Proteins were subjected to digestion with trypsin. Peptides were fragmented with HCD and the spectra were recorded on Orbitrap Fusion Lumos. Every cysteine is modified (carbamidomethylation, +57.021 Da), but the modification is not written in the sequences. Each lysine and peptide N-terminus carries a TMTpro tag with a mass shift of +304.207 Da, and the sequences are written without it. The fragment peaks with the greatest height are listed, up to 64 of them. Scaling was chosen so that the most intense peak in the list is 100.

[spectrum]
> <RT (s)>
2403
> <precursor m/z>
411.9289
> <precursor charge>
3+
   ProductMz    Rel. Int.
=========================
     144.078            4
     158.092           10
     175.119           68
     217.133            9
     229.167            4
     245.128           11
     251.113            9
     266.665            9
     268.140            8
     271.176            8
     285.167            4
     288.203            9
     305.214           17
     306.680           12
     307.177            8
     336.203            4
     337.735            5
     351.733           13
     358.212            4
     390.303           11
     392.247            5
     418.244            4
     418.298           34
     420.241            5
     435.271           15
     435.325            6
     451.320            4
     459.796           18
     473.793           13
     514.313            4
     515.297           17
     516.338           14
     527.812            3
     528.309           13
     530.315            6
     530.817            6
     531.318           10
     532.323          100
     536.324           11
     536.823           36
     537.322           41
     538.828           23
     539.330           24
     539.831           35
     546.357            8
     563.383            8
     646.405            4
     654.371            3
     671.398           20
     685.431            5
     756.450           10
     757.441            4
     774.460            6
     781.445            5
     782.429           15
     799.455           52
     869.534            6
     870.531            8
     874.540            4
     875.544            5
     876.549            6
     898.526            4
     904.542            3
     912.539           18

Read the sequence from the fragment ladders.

Neutral precursor mass: 1232.765 Da, from m/z 411.9289 at charge 3+.

y series, C-terminal end first, starting from the mass of water plus a proton (19.018):
y1 175.119: +156.101 = R
y2 288.203: +113.084 = L/I
y3 435.271: +147.068 = F
y4 532.323: +97.052 = P
Interval from the last y ion to the full peptide (MH+): 701.45 = an unassigned stretch

b ladder as read from the N-terminus, with a proton (1.007) as the base:
b1 418.298: +417.291 = L/I with the terminal +304.21
b2 546.357: +128.059 = Q

Given the precursor mass, the b ion at 546.357 and the y ion at 532.323 break bonds that are 156.10 apart: R

It matches LQRPFLR, which is 1232.768 Da by calculation. Caveat: nothing in these steps tells L from I.

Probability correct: 0.99
What each peak is: y1-NH3 (158.092) | y1 (175.119) | internal PF-CO (217.133) | internal PF (245.128) | y4++ (266.665) | y2-NH3 (271.176) | internal QR (285.167) | y2 (288.203) | intact tag (305.214) | y5-NH3++ (336.203) | b3++ (351.733) | internal PFL (358.212) | a1 (390.303) | y3-NH3 (418.244) | b1 (418.298) | y3 (435.271) | b5++ (473.793) | y4-H2O (514.313) | y4-NH3 (515.297) | y4 (532.323) | b2 (546.357) | y5-NH3 (671.398) | b3-NH3 (685.431) | y6-NH3 (799.455)